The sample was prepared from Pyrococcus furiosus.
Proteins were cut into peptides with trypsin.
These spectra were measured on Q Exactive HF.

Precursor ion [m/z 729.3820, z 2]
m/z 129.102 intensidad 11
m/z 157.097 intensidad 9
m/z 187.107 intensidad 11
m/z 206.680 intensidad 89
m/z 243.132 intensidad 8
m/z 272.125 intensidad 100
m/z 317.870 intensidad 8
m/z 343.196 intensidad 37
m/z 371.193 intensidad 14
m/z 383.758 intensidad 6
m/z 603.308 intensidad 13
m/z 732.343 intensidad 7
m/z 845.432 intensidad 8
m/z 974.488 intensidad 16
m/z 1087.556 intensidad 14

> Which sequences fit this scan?
VGDVIEIENDQVK, 0.99

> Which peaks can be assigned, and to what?
y5 603.308, y6 732.343, y7 845.432, y8 974.488, y9 1087.556, b2 157.097, b3 272.125, b4 371.193, a2 129.102, a4 343.196, internal IE 243.132

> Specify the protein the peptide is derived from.
Translation initiation factor 2 (PF1927, Q8TZQ9), residues 71 to 83.

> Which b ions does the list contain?
b2, b3 and b4.